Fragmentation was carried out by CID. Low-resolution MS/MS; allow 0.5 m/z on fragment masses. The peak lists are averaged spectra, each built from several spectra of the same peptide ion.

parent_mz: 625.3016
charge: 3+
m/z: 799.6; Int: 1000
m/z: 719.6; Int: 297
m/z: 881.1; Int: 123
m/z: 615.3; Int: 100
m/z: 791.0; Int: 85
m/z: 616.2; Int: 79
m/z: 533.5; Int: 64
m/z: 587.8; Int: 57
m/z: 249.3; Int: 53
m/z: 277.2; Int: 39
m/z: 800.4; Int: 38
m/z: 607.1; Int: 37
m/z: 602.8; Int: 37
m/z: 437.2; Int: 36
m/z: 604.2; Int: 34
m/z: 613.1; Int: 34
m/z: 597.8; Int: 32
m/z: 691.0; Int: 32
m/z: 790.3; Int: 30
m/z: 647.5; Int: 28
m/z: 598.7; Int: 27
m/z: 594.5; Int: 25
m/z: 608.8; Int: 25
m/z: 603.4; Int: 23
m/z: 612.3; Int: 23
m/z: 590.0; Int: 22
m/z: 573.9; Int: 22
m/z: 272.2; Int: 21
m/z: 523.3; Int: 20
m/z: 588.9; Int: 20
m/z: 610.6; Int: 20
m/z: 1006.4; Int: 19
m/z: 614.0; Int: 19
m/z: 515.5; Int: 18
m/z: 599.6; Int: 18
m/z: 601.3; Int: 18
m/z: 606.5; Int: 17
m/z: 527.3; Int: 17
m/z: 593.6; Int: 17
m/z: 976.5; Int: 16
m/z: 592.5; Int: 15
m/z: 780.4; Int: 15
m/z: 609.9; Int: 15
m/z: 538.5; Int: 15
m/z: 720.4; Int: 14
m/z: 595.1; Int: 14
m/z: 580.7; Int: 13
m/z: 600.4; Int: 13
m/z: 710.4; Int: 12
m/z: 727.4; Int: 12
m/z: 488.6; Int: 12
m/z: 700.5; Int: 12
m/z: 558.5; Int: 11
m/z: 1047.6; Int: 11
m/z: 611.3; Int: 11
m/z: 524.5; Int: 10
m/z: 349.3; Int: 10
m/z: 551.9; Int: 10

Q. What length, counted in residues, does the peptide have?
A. Number of residues: 16.

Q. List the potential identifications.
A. IYC[+57.0215]GSFAVEFTHISSR
P(correct): 99%

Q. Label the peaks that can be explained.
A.
249.3 a2
277.2 b2
437.2 b3
533.5 y14+++
573.9 y10++
647.5 y11++
691.0 y12++
719.6 y13++
799.6 y14++
881.1 y15++

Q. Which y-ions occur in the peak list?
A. y10, y11, y12, y13, y14 and y15.

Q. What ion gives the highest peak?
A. At m/z 799.6 the ion is y14++, which denotes the last 14 residues (CGSFAVEFTHISSR), charge 2+.